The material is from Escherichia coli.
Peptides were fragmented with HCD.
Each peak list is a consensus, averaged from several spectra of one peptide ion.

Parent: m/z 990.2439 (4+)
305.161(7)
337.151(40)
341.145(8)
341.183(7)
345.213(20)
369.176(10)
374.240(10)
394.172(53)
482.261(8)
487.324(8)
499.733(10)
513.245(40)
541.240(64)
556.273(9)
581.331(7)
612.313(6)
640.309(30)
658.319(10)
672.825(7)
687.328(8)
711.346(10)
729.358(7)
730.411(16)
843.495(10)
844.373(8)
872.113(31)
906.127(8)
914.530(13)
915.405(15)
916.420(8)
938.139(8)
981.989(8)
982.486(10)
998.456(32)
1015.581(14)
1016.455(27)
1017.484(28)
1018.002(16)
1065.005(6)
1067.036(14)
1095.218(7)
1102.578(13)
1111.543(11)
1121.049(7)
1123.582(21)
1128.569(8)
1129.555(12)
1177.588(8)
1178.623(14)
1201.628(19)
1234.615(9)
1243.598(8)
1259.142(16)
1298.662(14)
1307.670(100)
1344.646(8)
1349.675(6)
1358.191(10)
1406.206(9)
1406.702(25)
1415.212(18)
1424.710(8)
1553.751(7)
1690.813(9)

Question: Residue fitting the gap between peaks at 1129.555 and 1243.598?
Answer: Observed difference: 114.043. Matching residue: asparagine (N). Residue mass: 114.043.

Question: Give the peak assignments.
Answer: 337.15 b3-H2O; 369.18 internal PN(deam)GV; 374.24 y3; 394.17 b4-H2O; 482.26 internal PN(deam)GVL; 487.32 y4; 541.24 b5-H2O; 581.33 internal PN(deam)GVLV; 640.31 b6-H2O; 658.32 b6; 711.35 b7-H2O; 729.36 b7; 730.41 y6; 843.50 y7; 872.11 y24^3+; 914.53 y8; 981.99 y17^2+; 982.49 y17^2+ 13C; 998.46 b10-H2O; 1015.58 y9; 1067.04 y19^2+; 1111.54 b11-H2O; 1123.58 y20^2+; 1129.56 b11; 1201.63 y22^2+; 1243.60 b12; 1259.14 y23^2+; 1298.66 y24-H2O^2+; 1307.67 y24^2+; 1344.65 b13; 1349.68 y25-NH3^2+; 1358.19 y25^2+; 1406.21 y26-H2O^2+; 1406.70 y12-H2O; 1415.21 y26^2+; 1424.71 y12; 1553.75 y13; 1690.81 y14

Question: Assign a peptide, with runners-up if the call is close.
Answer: EPQGFVADATINTPN(deam)GVLVASGKHEDMYTAINELINK
Reliability: 0.99